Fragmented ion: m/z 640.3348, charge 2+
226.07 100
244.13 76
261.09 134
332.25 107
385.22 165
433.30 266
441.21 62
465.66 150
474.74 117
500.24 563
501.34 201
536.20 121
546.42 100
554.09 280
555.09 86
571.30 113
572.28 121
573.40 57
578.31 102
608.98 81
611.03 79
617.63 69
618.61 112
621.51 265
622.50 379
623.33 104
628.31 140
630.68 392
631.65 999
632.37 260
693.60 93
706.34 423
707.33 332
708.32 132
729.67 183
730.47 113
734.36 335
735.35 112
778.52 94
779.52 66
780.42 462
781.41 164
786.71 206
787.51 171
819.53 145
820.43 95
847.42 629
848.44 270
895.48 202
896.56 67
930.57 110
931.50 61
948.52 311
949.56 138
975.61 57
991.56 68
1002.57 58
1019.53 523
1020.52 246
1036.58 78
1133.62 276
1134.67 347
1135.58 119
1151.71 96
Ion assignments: 261.09 is y2, 332.25 is y3, 433.30 is y4, 546.42 is y5, 780.42 is y7, 895.48 is y8, 385.22 is b3, 500.24 is b4, 571.30 is b5, 734.36 is b6, 847.42 is b7, 948.52 is b8, 474.74 is b8++, 1019.53 is b9, 1133.62 is b10, 244.13 is y2-NH3, 930.57 is b8-H2O, 1002.57 is b9-NH3, 991.56 is a9, 631.65 is prec-H2O++, 501.34 is b4 isotope, 735.35 is b6 isotope, 781.41 is y7 isotope, 848.44 is b7 isotope, 896.56 is y8 isotope, 949.56 is b8 isotope, 1020.52 is b9 isotope
Proposed peptides:
1. RLDDAYITANK | very high, 99%
Elemental formula: C55H90N16O19 | Mass error: -1.4 ppm | Matched intensity: 54% | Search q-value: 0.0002 | Taxon: Clostridioides difficile | Measured neutral mass: 1278.655 Da | Residues whose order the peaks leave open: R1-D3

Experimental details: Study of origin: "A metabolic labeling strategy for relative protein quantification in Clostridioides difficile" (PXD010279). Derived from Clostridioides difficile 630. Experimental condition: strain: 630Δerm; material: cells; extract: cytosolic protein fraction; medium: brain heart infusion (BHI) complex medium; time: late exponential phase; internal standard: 15N-labelled cells grown on 15N-CDCM. The proteins underwent trypsin digestion. Fragmentation was carried out by CID, with LTQ Orbitrap Velos as the instrument. Low-resolution MS/MS; allow 0.5 m/z on fragment masses.